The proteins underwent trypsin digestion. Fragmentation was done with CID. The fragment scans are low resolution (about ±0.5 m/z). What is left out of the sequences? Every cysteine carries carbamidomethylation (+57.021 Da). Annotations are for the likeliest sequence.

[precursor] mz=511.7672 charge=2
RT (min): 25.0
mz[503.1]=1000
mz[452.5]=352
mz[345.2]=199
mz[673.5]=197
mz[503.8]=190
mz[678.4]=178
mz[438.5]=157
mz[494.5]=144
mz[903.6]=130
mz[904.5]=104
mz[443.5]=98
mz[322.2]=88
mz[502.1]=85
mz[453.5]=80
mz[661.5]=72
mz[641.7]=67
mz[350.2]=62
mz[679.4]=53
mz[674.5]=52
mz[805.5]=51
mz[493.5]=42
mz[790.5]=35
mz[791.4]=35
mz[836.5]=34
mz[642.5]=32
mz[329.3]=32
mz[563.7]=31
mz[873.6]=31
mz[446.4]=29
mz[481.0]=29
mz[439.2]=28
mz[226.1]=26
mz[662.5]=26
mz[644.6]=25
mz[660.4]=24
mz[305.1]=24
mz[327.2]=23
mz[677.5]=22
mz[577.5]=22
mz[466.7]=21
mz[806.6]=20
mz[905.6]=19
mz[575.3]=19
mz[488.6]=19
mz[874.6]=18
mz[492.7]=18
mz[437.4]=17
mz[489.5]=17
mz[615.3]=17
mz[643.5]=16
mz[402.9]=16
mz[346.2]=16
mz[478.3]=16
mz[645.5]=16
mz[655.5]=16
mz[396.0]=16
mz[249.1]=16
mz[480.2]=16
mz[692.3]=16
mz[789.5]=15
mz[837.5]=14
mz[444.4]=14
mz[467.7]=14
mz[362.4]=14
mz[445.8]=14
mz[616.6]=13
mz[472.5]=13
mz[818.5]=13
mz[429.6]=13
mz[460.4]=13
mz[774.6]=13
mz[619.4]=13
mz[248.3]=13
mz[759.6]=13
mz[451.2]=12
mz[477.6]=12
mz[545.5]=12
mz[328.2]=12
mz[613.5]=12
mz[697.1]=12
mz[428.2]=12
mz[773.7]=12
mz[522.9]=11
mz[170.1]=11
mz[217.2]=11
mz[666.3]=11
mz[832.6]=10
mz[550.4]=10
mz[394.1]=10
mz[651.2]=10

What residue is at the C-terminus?
T, threonine.

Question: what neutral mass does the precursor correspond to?
1021.520 Da, where the mass equals 2 times (m/z − 1.00728).

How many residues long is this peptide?
Its length is 9 residues.

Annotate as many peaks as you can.
m/z 345.2: y4
m/z 446.4: y5
m/z 673.5: y7
m/z 836.5: y8
m/z 350.2: b2
m/z 577.5: b4
m/z 678.4: b5
m/z 903.6: b8
m/z 452.5: b8^2+
m/z 327.2: y4-H2O
m/z 660.4: b5-H2O
m/z 661.5: b5-NH3
m/z 322.2: a2
m/z 503.1: precursor-H2O^2+
m/z 662.5: b5-NH3 isotope
m/z 674.5: y7 isotope
m/z 679.4: b5 isotope
m/z 837.5: y8 isotope

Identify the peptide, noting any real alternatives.
WYKVTPGAT
Confidence in the match: 99%

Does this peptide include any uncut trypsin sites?
1 found, after K3.